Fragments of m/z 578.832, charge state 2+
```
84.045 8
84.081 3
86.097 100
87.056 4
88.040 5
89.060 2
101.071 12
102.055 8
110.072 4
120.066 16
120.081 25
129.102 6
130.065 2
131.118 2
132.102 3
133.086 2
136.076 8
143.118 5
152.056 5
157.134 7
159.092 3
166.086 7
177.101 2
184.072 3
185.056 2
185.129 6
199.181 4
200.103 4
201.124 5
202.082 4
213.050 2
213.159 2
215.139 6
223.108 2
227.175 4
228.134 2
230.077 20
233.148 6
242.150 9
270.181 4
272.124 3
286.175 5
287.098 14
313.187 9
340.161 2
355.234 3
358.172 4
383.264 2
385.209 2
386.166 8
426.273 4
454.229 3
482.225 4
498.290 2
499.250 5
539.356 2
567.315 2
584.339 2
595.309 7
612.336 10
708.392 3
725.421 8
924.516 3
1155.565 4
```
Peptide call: NDGVLLLQALT (very high, 99%)
Modified residues: none
Calculated mass: 1155.6499 Da
Explained intensity: 75%
Cleavages seen: 8 of 10
Source protein: General vesicular transport factor p115 (Uso1, Q9Z1Z0)
Protein's organism: Mus musculus
Termini: one end was not made by the enzyme
Order not shown by the fragments: N1-D2, Q8-A9
Fragment annotation: 84.05 is imm(Q-NH3), 86.10 is imm(L/I), 87.06 is a1, 88.04 is imm(D), 101.07 is imm(Q), 102.06 is y1-H2O, 120.07 is y1, 157.13 is int(AL-CO), 185.13 is int(AL), 199.18 is int(LL-CO), 200.10 is int(QA), 202.08 is a2, 213.05 is b2-NH3, 213.16 is int(VL), 215.14 is y2-H2O, 227.18 is int(LL), 230.08 is b2, 233.15 is y2, 242.15 is int(LQ), 270.18 is int(GVL), 272.12 is int(DGV), 286.18 is y3-H2O, 287.10 is b3, 313.19 is int(LQA), 355.23 is int(LLQ), 358.17 is a4, 383.26 is int(GVLL), 385.21 is int(DGVL), 386.17 is b4, 426.27 is int(LLQA), 482.23 is b5-NH3, 499.25 is b5, 584.34 is a6, 595.31 is b6-NH3, 612.34 is b6, 708.39 is b7-NH3, 725.42 is b7, 924.52 is b9

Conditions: Taxon: Mus musculus. Recorded for this sample: strain: NOD; material: pancreatic islets. The sample was digested using trypsin. Note that the instrument was timsTOF. These are deconvoluted peaks, so an ion of higher charge, the precursor included, can appear at its 1+ m/z.